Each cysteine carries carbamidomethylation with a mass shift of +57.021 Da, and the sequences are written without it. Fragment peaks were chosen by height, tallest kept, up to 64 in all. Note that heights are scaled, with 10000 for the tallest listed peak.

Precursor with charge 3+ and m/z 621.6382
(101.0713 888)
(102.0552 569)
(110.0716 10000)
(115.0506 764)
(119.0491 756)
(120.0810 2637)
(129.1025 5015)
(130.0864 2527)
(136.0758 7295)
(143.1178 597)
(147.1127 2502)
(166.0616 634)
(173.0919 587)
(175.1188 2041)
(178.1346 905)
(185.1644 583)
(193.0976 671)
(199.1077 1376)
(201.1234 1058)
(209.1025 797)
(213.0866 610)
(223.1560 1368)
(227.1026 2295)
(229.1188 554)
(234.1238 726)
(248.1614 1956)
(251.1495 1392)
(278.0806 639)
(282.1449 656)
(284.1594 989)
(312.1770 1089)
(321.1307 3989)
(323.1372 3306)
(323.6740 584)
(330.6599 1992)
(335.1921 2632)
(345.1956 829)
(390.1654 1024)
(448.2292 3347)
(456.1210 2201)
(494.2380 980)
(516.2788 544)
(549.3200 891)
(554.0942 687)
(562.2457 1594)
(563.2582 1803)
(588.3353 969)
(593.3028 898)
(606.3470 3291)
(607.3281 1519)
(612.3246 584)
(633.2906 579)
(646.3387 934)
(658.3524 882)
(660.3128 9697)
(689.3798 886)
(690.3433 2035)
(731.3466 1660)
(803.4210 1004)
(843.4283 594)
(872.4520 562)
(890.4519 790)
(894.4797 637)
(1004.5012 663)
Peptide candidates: {"KIADFDLSNQAPDMAAR": "99%"}
Modifications: none; Elemental formula: C79H127N23O27S; Matched intensity: 28%; Backbone bonds with an ion: 9 of 16; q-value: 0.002; Neutral mass: 1861.893 Da; Termini: one end was not made by the enzyme; Order not fixed by the main ion series: K1-D6, M14-A16
Fragment assignments: immonium Q at 101.0713, immonium F at 120.0810, y1 at 175.1188, y6^2 at 330.6599, y4 at 448.2292, b9-NH3^2 at 494.2380, y5 at 563.2582, b11-H2O^2 at 593.3028, y6 at 660.3128, b6 at 690.3433, y7 at 731.3466, b7 at 803.4210, b8-H2O at 872.4520, b8 at 890.4519, b9 at 1004.5012

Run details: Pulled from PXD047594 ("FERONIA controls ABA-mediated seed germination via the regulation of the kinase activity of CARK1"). Material from Arabidopsis thaliana was analysed. Recorded for this sample: material: immunoprecipitated protein; extract: immunoprecipitation, tryptic digest. The peptides result from digestion with trypsin. Note that the data were acquired on Q Exactive HF with HCD fragmentation.